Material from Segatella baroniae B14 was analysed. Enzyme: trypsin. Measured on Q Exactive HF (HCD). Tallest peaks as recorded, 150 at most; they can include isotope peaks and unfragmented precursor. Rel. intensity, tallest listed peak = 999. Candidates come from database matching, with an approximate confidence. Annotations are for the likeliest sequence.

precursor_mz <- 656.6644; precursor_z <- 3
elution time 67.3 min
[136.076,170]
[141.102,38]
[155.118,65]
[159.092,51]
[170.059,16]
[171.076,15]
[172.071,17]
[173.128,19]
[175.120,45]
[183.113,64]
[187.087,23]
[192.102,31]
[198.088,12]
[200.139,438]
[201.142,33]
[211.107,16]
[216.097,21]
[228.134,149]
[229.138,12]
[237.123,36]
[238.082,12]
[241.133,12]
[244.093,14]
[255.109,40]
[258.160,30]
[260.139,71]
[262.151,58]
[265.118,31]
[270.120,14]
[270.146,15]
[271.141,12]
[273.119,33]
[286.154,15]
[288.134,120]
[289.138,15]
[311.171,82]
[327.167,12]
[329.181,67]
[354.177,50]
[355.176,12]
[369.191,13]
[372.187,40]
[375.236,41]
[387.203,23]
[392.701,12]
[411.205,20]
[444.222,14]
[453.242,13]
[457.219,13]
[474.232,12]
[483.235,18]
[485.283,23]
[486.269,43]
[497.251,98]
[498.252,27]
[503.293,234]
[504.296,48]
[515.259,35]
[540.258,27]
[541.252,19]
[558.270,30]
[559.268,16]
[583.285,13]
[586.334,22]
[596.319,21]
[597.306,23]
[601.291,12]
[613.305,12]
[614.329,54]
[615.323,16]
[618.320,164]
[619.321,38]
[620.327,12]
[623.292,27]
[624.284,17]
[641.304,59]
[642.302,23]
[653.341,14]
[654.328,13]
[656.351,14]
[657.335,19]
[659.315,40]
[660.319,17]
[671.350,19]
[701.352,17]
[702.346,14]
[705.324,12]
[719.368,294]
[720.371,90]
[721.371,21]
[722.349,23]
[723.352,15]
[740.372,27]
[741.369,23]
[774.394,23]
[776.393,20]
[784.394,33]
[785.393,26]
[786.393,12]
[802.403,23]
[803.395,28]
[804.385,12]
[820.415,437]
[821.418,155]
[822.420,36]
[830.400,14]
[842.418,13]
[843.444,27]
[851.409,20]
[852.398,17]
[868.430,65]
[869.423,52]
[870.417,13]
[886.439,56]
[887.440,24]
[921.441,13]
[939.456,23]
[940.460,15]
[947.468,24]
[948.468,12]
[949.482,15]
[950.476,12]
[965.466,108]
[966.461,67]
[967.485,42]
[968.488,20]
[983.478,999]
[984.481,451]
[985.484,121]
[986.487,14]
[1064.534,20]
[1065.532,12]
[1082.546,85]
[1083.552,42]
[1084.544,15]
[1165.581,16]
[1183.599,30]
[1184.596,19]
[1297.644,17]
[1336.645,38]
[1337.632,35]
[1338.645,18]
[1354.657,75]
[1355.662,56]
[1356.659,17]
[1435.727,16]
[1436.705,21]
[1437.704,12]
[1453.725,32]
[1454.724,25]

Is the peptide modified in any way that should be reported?
None.

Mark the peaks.
175.120 -> y1+, 262.151 -> y2+, 375.236 -> y3+, 503.293 -> y4+, 618.320 -> y5+, 719.368 -> y6+, 820.415 -> y7+, 983.478 -> y8+, 1082.546 -> y9+, 1183.599 -> y10+, 1297.644 -> y11+, 1354.657 -> y12+, 1453.725 -> y13+, 228.134 -> b2+, 329.181 -> b3+, 515.259 -> b4+, 614.329 -> b5+, 671.350 -> b6+, 886.439 -> b8+, 485.283 -> y4-H2O+, 486.269 -> y4-NH3+, 601.291 -> y5-NH3+, 701.352 -> y6-H2O+, 702.346 -> y6-NH3+, 802.403 -> y7-H2O+, 803.395 -> y7-NH3+, 965.466 -> y8-H2O+, 483.235 -> y8-H2O++, 1064.534 -> y9-H2O+, 1165.581 -> y10-H2O+, 1336.645 -> y12-H2O+, 1337.632 -> y12-NH3+, 1435.727 -> y13-H2O+, 1436.705 -> y13-NH3+, 211.107 -> b2-NH3+, 311.171 -> b3-H2O+, 497.251 -> b4-H2O+, 596.319 -> b5-H2O+, 597.306 -> b5-NH3+, 653.341 -> b6-H2O+, 654.328 -> b6-NH3+, 868.430 -> b8-H2O+, 869.423 -> b8-NH3+, 200.139 -> a2+, 586.334 -> a5+, 172.071 -> internal GN, 198.088 -> internal NT-H2O, 216.097 -> internal NT, 237.123 -> internal YT-CO, 244.093 -> internal DQ, 255.109 -> internal GNT-H2O, 258.160 -> internal WV-CO, 260.139 -> internal TW-CO, 265.118 -> internal YT, 271.141 -> internal VGN, 273.119 -> internal GNT, 286.154 -> internal WV, 288.134 -> internal TW, 369.191 -> internal TWV-H2O, 372.187 -> internal VGNT, 387.203 -> internal TWV, 444.222 -> internal TWVG, 457.219 -> internal WVGN, 136.076 -> imm. Y, 159.092 -> imm. W, 201.142 -> a2+ 13C, 229.138 -> b2+ 13C, 289.138 -> internal TW 13C, 498.252 -> b4-H2O+ 13C, 504.296 -> y4+ 13C, 619.321 -> y5+ 13C, 620.327 -> y5+ 13C2, 720.371 -> y6+ 13C, 721.371 -> y6+ 13C2, 821.418 -> y7+ 13C, 822.420 -> y7+ 13C2, 887.440 -> b8+ 13C, 966.461 -> y8-H2O+ 13C, 984.481 -> y8+ 13C, 985.484 -> y8+ 13C2, 986.487 -> y8+ 13C3, 1065.532 -> y9-H2O+ 13C, 1083.552 -> y9+ 13C, 1184.596 -> y10+ 13C, 1338.645 -> y12-NH3+ 13C, 1355.662 -> y12+ 13C, 1356.659 -> y12+ 13C2, 1437.704 -> y13-NH3+ 13C, 1454.724 -> y13+ 13C

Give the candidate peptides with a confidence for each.
NITWVGNTVYTTDQLSR
Chance of being right: 99%
Runners-up: nothing close

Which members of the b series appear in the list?
b2, b3, b4, b5, b6 and b8.

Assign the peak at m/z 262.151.
The peak at m/z 262.151 is the ion y2+, which here means the last 2 residues (SR), charge 1+.